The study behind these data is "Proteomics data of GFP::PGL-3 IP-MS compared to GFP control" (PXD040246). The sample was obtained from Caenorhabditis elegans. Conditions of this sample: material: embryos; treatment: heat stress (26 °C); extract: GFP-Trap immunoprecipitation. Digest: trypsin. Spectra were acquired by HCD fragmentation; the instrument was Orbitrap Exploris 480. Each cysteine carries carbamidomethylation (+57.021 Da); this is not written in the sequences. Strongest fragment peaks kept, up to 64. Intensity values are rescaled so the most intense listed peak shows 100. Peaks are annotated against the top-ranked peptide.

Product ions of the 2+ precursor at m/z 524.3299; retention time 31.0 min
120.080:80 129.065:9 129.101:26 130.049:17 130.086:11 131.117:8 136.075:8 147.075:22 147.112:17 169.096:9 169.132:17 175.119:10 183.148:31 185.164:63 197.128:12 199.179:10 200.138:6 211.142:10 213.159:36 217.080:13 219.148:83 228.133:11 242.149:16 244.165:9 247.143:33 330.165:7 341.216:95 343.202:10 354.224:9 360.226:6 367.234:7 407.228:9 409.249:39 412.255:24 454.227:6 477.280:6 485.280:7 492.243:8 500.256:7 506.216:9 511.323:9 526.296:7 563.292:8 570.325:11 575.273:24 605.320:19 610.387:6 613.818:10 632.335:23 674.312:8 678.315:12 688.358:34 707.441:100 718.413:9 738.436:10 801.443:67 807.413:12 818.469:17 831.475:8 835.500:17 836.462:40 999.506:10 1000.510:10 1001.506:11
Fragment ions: 147.11 y1; 244.17 y2; 412.26 y4; 511.32 y5; 610.39 y6; 354.22 y7(2+); 835.50 y8; 213.16 b2; 341.22 b3; 707.44 b7; 129.10 y1-H2O; 130.09 y1-NH3; 818.47 y8-NH3; 185.16 a2; 367.23 internal PVVA
Call: VLQPVVAPPK
Match confidence: 99%
Other contenders: none
Mods: none | Monoisotopic mass: 1046.6488 Da | Precursor mass error: -3.4 ppm | Share of listed intensity explained: 34% | Protein match: BRCA1-associated RING domain protein 1 (brd-1, Q21209) | Position in protein: 473-482 | Organism: Caenorhabditis elegans